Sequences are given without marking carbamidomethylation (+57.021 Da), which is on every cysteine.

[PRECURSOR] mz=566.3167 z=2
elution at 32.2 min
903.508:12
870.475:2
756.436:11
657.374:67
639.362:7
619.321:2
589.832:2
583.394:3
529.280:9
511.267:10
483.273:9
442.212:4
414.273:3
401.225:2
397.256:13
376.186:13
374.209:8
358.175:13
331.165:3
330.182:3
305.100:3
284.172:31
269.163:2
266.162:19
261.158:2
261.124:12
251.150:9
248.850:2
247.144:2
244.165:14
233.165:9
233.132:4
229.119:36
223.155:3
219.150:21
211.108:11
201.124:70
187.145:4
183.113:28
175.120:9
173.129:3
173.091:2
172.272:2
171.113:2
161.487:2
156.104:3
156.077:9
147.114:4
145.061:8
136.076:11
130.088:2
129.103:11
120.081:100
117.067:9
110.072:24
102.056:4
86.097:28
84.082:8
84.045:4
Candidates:
#1 EVFVPYLHK | firm, 99%
Modified residues: none | Chemical formula: C56H82N12O13 | Calculated mass: 1130.6124 Da | Mass error: +5.7 ppm | Share of listed intensity explained: 77% | Backbone bonds with an ion: 6 of 8 | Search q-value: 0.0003 | Protein: 5-formyltetrahydrofolate cyclo-ligase (SMACR_00995, A0A8S8ZP10) | Residues: 86-94 | Species: Sordaria macrospora | Measured neutral mass: 1130.619 Da | Order taken from the database: E1-V2, P5-Y6
Peak identities: 84.045 E-H2O immonium, 84.082 K-NH3 immonium, 86.097 L/I immonium, 102.056 a1, 110.072 H immonium, 120.081 F immonium, 129.103 y1-H2O, 130.088 y1-NH3, 136.076 Y immonium, 147.114 y1, 201.124 a2, 211.108 b2-H2O, 219.150 int(VF-CO), 223.155 int(LH-CO), 229.119 b2, 247.144 int(VF), 251.150 int(LH), 261.124 int(PY), 266.162 y2-H2O, 284.172 y2, 358.175 b3-H2O, 374.209 int(PYL), 376.186 b3, 397.256 y3, 511.267 int(PYLH), 657.374 y5, 756.436 y6, 903.508 y7

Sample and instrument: Species sampled: Sordaria macrospora. Experimental condition: genotype: wild type; medium: SWG medium. Digestion enzyme: trypsin. Instrument: Q Exactive HF, HCD.